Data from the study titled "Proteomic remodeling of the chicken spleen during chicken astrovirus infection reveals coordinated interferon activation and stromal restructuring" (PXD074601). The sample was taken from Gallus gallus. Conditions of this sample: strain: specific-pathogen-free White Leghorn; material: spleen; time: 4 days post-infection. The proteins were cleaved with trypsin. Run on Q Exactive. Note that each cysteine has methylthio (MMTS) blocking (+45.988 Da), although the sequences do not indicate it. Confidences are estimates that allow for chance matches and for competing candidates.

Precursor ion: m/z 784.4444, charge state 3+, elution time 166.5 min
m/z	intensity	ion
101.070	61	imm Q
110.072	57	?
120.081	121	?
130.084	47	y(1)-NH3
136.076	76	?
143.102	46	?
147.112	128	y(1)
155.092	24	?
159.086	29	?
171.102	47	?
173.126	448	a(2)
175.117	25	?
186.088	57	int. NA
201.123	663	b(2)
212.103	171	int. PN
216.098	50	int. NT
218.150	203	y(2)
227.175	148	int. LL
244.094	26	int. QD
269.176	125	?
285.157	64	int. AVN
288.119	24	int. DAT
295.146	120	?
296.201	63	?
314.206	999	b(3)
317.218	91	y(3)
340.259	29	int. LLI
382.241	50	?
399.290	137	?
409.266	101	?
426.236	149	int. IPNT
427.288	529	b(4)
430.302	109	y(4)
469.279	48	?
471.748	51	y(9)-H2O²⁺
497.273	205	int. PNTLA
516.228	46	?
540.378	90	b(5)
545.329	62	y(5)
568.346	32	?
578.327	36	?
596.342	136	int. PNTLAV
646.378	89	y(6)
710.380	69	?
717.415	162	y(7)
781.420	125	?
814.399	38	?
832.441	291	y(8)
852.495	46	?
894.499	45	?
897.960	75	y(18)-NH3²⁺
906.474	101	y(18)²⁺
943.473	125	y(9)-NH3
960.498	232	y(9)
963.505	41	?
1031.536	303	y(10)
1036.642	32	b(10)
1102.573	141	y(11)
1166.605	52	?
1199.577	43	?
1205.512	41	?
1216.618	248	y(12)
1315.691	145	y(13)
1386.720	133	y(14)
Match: SLLIIPNTLAVNAAQDATDLVAK [almost certain, 99%]
Modifications: none
Bonds covered: 18 of 22
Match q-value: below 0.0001
Source protein: T-complex protein 1 subunit alpha (TCP1, Q5ZMG9)
Residues: 447-469
Species: Gallus gallus